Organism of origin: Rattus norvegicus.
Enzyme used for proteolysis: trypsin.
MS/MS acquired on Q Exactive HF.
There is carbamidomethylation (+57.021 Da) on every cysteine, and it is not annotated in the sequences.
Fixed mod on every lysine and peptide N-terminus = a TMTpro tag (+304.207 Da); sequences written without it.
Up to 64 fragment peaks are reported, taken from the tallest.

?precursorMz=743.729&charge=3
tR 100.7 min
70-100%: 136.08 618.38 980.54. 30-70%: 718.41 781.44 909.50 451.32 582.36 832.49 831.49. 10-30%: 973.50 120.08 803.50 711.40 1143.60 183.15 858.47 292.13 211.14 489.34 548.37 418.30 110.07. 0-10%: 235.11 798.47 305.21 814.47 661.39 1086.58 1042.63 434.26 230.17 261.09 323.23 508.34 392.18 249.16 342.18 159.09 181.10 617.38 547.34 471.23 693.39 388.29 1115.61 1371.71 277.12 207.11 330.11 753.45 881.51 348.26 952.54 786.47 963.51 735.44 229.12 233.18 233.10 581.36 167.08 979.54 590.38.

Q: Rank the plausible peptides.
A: LAEYQAYIDFEMK (prob. 99%)

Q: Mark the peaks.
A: 120.08 [Imm-F], 136.08 [Imm-Y], 207.11 [int(AY-CO)], 229.12 [int(ID)], 233.10 [int(EM-CO)], 235.11 [int(AY)], 261.09 [int(EM)], 277.12 [int(FE)], 292.13 [int(YQ)], 305.21 [cleaved tag], 392.18 [int(YID)], 418.30 [b1+], 451.32 [y1+], 489.34 [b2+], 582.36 [y2+], 590.38 [a3+], 618.38 [b3+], 693.39 [y3-H2O+], 711.40 [y3+], 753.45 [a4+], 781.44 [b4+], 858.47 [y4+], 881.51 [a5+], 909.50 [b5+], 952.54 [a6+], 963.51 [b6-NH3+], 973.50 [y5+], 980.54 [b6+], 1086.58 [y6+], 1115.61 [a7+], 1143.60 [b7+], 1371.71 [b9+]

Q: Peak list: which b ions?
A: b1, b2, b3, b4, b5, b6, b7 and b9.

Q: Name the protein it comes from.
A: Spliceosome associated factor 3, U4/U6 recycling protein (Sart3, D3ZAS8), residues 327 to 339.

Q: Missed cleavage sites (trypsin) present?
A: Missed cleavages: none.